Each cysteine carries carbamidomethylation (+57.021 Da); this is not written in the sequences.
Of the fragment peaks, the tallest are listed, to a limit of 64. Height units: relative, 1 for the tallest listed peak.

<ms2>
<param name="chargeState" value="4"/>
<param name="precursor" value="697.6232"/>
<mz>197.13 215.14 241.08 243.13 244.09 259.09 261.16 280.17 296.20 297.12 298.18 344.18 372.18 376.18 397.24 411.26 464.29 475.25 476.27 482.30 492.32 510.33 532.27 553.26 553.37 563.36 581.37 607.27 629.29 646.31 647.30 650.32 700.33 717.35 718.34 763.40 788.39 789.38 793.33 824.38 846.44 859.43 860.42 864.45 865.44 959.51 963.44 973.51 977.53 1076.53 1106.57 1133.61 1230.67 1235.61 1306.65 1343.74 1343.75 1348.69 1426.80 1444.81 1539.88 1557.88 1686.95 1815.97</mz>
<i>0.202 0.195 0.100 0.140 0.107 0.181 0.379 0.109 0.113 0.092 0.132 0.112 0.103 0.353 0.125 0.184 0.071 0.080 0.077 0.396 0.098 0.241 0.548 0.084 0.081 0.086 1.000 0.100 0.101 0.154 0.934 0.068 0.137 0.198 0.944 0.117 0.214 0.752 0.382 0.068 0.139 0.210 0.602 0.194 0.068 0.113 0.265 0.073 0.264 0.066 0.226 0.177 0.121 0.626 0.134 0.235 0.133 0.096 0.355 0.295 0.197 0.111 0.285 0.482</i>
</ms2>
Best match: VPVTLAPPKDDPITLEELAAANGVDGGK
Reliability: 0.99
Molecular formula: C123H203N31O42 | Monoisotopic mass: 2786.4702 Da | Share of listed intensity explained: 56% | Cleavages seen: 20 of 27 | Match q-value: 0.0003 | From protein: Cytochrome b5 heme-binding domain-containing protein (BJF96_g7278, A0A2J8CLS5)
What each peak is: 261.16 y3; 376.18 y4; 475.25 y5; 532.27 y6; 646.31 y7; 717.35 y8; 788.39 y9; 859.43 y10; 864.45 y26+++; 197.13 b2; 296.20 b3; 397.24 b4; 510.33 b5; 581.37 b6; 1133.61 b11; 1230.67 b12; 1343.75 b13; 1444.81 b14; 1557.88 b15; 1686.95 b16; 1815.97 b17; 629.29 y7-NH3; 700.33 y8-NH3; 492.32 b5-H2O; 563.36 b6-H2O; 1426.80 b14-H2O; 1539.88 b15-H2O; 553.37 a6; 215.14 TL internal; 241.08 EE-H2O internal; 243.13 LE internal; 259.09 EE internal; 280.17 PVT-H2O internal; 298.18 PVT internal; 344.18 TLE internal; 372.18 LEE internal; 411.26 PVTL internal; 482.30 PVTLA internal; 553.26 PPKDD internal; 650.32 PPKDDP internal

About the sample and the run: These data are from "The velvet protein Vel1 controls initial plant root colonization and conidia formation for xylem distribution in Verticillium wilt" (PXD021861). The material is from Verticillium dahliae JR2. Experimental condition: strain: JR2; material: mycelium; medium: potato dextrose medium; time: 72 h growth; extract: GFP-Trap affinity pull-down. Cleaved with trypsin. MS used: Q Exactive HF. The software merged each recognised isotope cluster into one peak at charge 1.